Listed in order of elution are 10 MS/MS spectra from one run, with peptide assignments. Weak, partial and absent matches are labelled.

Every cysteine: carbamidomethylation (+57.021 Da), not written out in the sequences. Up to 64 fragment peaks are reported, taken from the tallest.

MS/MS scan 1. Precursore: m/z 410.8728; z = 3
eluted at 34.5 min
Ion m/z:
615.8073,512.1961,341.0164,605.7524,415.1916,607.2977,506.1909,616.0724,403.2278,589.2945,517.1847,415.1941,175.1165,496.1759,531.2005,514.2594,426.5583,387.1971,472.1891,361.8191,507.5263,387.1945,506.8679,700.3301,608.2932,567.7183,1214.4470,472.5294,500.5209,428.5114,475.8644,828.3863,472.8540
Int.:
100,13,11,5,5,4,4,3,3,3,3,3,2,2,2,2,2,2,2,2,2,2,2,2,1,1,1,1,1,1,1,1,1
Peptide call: REEVQGEVER, probability 90%
Peak identities:
y1	175.1165
a3	387.1971
y3	403.2278
b3	415.1941
b4	514.2594
y5	589.2945
parent++	615.8073
y6-NH3	700.3301
b7	828.3863

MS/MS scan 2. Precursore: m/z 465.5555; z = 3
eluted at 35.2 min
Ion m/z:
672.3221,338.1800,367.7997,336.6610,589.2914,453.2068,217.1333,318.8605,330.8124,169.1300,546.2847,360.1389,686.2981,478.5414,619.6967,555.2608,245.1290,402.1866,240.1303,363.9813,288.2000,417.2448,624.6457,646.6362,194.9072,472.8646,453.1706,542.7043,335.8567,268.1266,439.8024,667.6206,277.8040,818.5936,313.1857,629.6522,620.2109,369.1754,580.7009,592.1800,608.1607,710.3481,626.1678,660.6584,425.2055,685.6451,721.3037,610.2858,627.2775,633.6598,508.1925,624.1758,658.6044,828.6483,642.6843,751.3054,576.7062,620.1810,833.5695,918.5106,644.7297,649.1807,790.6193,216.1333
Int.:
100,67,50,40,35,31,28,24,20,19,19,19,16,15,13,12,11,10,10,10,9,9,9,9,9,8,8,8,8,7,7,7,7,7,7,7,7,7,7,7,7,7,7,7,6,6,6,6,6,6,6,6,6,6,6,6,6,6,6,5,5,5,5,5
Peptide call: KGYEDQQEEIR, probability 90%
Peak identities:
y2	288.2000
y3	417.2448
y4	546.2847
b6	721.3037

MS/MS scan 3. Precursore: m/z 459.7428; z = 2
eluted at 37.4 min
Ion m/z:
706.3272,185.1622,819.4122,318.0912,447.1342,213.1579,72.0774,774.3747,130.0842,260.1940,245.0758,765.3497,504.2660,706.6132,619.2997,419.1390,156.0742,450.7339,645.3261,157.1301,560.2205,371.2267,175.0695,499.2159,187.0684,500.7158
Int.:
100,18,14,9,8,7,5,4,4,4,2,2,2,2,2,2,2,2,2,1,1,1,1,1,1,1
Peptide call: VISDDEIK, probability 99%
Peak identities:
y1-NH3	130.0842
a2	185.1622
b2	213.1579
int(DE)	245.0758
y2	260.1940
int(SDD)	318.0912
y3-H2O	371.2267
int(SDDE)	447.1342
parent-H2O++	450.7339
y4	504.2660
y5	619.2997
y6	706.3272
y7	819.4122

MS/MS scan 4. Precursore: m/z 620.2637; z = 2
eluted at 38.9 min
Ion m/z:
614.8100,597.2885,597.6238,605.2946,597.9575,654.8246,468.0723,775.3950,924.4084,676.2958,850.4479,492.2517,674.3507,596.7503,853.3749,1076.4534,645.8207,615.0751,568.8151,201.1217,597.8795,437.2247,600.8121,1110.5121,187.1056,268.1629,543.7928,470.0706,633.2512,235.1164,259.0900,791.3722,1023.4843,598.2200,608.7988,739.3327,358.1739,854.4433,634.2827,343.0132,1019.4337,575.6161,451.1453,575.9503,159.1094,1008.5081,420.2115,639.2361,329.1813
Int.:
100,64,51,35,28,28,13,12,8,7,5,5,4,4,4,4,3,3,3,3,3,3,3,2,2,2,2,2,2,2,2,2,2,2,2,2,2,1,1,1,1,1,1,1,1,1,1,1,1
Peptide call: YGDDLGADEER, probability 90%
Peak identities:
b4	451.1453
y6	676.2958
y9	1019.4337
y10	1076.4534

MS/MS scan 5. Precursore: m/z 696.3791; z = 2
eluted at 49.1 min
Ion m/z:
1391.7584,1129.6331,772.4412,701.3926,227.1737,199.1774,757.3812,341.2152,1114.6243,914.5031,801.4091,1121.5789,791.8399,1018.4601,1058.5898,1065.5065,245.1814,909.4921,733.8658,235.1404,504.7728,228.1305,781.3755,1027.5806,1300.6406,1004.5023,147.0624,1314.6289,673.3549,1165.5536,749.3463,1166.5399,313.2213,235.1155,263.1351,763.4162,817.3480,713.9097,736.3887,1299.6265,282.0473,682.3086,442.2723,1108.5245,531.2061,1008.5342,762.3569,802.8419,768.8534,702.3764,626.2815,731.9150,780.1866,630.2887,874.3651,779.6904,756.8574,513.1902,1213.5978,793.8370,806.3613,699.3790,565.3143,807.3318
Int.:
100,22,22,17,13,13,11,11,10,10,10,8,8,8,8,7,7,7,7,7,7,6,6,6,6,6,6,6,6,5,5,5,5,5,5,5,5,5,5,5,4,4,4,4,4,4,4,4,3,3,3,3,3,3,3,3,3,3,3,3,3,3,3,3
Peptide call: YVAGGGASAVEIAVK, probability 60%
Peak identities:
a2	235.1404
b2	263.1351
y13++	565.3143
y12	1058.5898
y13	1129.6331
parent	1391.7584

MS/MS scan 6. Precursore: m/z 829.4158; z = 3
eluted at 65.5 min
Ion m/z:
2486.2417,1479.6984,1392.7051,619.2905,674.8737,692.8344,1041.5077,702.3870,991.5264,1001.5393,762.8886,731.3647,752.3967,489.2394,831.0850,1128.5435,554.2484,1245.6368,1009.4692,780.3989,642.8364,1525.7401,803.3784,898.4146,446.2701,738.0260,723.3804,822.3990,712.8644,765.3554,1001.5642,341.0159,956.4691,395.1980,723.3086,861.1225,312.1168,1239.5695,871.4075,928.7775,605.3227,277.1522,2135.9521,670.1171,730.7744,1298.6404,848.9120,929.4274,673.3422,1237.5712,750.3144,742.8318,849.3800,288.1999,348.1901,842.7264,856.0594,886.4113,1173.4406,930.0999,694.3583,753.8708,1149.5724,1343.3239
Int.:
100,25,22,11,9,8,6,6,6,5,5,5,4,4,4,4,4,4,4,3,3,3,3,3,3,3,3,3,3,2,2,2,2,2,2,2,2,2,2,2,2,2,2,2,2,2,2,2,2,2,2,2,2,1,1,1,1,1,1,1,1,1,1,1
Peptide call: EAIEIHNGVPQGLSSAMFTTDLR, probability 90%
Peak identities:
y2	288.1999
b7-H2O++	395.1980
y5	605.3227
b14++	723.3804
y6	752.3967
y14-NH3++	753.8708
y9	1041.5077
y10	1128.5435
b12	1245.6368
y12	1298.6404
parent	2486.2417

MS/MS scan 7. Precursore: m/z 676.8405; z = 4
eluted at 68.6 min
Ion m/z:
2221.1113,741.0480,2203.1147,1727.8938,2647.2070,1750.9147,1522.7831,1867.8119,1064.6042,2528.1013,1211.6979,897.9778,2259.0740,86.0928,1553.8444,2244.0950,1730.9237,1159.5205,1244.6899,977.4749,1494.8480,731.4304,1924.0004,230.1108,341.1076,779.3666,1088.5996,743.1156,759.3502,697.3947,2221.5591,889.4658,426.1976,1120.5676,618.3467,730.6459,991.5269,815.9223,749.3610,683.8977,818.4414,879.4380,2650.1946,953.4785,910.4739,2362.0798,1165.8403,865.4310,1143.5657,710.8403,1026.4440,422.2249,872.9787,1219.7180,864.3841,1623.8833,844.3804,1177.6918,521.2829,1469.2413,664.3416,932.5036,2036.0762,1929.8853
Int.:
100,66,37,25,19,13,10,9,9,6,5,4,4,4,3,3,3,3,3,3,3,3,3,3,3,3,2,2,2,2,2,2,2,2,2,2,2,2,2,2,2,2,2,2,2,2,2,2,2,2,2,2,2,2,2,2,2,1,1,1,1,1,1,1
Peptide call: EALHPSDNIPPLIAMAESEELDGKK, probability 60%
Peak identities:
y13++	710.8403
y15++	815.9223
y7	818.4414
b8	864.3841
b9	977.4749
b21-H2O++	1120.5676
y16	1727.8938

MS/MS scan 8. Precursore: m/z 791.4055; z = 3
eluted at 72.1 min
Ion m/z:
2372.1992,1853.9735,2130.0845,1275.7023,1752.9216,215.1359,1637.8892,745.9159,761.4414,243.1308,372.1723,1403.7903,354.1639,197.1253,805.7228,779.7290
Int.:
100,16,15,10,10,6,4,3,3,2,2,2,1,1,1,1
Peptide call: EIEFTDFSKPGNFVDVISVTK, probability 90%
Peak identities:
a2	215.1359
b2	243.1308
b3-H2O	354.1639
b3	372.1723
y14++	745.9159
y7	761.4414
y12	1275.7023
y13	1403.7903
y15	1637.8892
y16	1752.9216
y17	1853.9735
y19	2130.0845
parent	2372.1992

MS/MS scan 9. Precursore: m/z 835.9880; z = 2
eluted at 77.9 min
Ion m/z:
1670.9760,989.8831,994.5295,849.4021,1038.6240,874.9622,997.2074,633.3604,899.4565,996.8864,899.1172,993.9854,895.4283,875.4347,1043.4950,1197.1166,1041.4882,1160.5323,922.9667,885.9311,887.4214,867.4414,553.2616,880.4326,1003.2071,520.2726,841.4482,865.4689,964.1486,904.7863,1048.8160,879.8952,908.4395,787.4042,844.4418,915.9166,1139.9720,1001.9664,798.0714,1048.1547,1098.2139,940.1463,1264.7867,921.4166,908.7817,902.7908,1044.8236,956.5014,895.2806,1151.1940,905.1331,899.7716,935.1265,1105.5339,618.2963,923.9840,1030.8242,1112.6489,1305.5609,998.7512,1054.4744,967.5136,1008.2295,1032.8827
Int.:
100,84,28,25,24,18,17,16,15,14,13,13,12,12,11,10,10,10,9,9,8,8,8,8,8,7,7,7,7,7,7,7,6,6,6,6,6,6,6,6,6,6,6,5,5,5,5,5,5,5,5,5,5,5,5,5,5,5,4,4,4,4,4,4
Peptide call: TAAYLIPLIQLTEPK, probability 60%
Peak identities:
b5	520.2726
b6	633.3604
y9	1038.6240
y11	1264.7867
parent	1670.9760

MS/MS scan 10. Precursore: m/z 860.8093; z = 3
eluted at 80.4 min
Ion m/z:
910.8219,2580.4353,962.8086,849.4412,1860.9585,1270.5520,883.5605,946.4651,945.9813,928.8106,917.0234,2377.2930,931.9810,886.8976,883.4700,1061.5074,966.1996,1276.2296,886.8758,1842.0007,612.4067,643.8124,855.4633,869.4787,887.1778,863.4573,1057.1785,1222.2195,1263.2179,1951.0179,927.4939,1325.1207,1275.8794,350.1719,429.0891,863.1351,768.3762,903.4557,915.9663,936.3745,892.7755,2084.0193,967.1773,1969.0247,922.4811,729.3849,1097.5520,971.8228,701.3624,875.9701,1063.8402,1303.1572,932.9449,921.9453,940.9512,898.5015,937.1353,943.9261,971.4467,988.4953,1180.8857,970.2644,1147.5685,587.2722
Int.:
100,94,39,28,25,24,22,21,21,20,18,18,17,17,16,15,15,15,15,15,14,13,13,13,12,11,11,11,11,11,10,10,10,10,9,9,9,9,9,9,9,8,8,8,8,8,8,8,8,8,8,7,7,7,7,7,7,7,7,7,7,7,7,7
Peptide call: HMESALVYQGGLLANLGTIPVLVGK, probability 90%
Peak identities:
b11++	587.2722
y6	612.4067
b12++	643.8124
b7	768.3762
b16++	849.4412
y9	883.5605
b19-H2O	1951.0179
b19	1969.0247
b23	2377.2930
parent	2580.4353

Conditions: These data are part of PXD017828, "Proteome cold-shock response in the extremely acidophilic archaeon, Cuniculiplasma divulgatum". The sample analysed here came from Cuniculiplasma divulgatum. Peptides were generated by digestion with trypsin.